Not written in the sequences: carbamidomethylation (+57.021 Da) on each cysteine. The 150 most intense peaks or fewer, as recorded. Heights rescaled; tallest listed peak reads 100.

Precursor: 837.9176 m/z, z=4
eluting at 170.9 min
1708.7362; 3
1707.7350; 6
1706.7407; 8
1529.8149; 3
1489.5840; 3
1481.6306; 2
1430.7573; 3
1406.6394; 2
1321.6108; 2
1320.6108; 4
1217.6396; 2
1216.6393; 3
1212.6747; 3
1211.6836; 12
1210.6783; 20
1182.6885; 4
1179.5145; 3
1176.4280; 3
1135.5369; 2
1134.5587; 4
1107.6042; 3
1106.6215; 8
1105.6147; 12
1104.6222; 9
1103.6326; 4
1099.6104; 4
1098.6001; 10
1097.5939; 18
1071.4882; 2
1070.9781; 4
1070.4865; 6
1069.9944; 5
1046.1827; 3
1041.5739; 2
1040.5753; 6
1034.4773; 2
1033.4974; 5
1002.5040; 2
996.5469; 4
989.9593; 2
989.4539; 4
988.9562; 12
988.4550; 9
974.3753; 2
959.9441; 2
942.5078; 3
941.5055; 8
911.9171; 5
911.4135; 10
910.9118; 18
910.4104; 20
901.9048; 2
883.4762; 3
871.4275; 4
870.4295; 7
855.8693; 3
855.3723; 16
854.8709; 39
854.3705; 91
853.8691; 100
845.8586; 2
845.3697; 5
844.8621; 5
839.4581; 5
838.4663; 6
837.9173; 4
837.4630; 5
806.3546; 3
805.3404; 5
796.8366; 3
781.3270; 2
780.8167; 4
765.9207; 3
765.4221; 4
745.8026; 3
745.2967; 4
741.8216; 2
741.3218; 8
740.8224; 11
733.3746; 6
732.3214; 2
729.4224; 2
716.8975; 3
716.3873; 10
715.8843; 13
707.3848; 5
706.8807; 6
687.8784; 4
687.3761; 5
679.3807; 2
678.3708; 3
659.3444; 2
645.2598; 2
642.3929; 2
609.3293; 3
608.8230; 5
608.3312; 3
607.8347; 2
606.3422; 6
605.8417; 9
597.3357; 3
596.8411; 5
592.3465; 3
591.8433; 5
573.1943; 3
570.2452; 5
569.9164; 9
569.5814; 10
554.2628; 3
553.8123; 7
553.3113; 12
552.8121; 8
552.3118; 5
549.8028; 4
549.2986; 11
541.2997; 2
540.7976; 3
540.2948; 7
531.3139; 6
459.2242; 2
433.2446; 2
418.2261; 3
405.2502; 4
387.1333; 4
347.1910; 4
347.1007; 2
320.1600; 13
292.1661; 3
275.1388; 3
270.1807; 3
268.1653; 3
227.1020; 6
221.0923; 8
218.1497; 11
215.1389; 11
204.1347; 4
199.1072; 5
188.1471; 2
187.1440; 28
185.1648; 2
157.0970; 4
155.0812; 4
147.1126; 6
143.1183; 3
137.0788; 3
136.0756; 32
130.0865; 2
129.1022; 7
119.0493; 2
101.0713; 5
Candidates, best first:
  TLSALRSPDVGLYGVIPECGETYHSDLAEAK (very high)
Formula: C146H230N38O50S
Calculated monoisotopic mass: 3347.6344 Da
Precursor mass error: +2.1 ppm
Share of listed intensity explained: 77%
Backbone bonds with an ion: 22 of 30
Organism: Homo sapiens
Precursor neutral mass: 3347.641 Da
Order not fixed by the main ion series: T1-L2, S3-R6, P8-D9, G20-T22, S25-D26
Fragment ions: y1-H2O = 129.1022, y1-NH3 = 130.0865, Y immonium = 136.0756, Y immonium 13C = 137.0788, y1 = 147.1126, internal-VG = 157.0970, a2 = 187.1440, a2 13C = 188.1471, internal-PE-CO = 199.1072, b2 = 215.1389, y2 = 218.1497, internal-YG = 221.0923, internal-PE = 227.1020, internal-VGL = 270.1807, internal-YGV = 320.1600, internal-ECG = 347.1007, y3 = 347.1910, internal-PEC = 387.1333, y4 = 418.2261, internal-VGLY = 433.2446, y5 = 531.3139, b11-H2O++ = 540.2948, b11-H2O++ 13C = 540.7976, b11-H2O++ 13C2 = 541.2997, b11++ = 549.2986, b11++ 13C = 549.8028, y15+++ = 569.5814, y15+++ 13C = 569.9164, internal-PECGE = 573.1943, b12-H2O++ = 596.8411, b12++ = 605.8417, b12++ 13C = 606.3422, b6 = 642.3929, b13-H2O++ = 678.3708, b13++ = 687.3761, b13++ 13C = 687.8784, b14-H2O++ = 706.8807, b14-H2O++ 13C = 707.3848, b14++ = 715.8843, b14++ 13C = 716.3873, b7 = 729.4224, y7 = 733.3746, y13++ = 740.8224, y13++ 13C = 741.3218, y13++ 13C2 = 741.8216, b15++ = 765.4221, b15++ 13C = 765.9207, y14-NH3++ = 796.8366, y14++ = 805.3404, prec++++ = 837.9173, y15-H2O++ = 844.8621, y15-H2O++ 13C = 845.3697, y15++ = 853.8691, y15++ 13C = 854.3705, y15++ 13C2 = 854.8709, y15++ 13C3 = 855.3723, y8 = 870.4295, y8 13C = 871.4275, y16-NH3++ = 901.9048, y16++ = 910.4104, y16++ 13C = 910.9118, y16++ 13C2 = 911.4135, y16++ 13C3 = 911.9171, b9 = 941.5055, b9 13C = 942.5078, y17++ = 959.9441, y18++ = 988.4550, y18++ 13C = 988.9562, y18++ 13C2 = 989.4539, y18++ 13C3 = 989.9593, y9 = 1033.4974, b10 = 1040.5753, b10 13C = 1041.5739, y19++ = 1069.9944, b11 = 1097.5939, b11 13C = 1098.6001, b11 13C2 = 1099.6104, a12 = 1182.6885, b12 = 1210.6783, b12 13C = 1211.6836, y12 = 1320.6108, y12 13C = 1321.6108, b14 = 1430.7573, y15 = 1706.7407, y15 13C = 1707.7350, y15 13C2 = 1708.7362

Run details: This sample is of Homo sapiens origin. Sample conditions: material: colorectal tissue, microdissected cells (FFPE); clinical group: cancer. The proteins were cleaved with trypsin. Peptides were fragmented with HCD.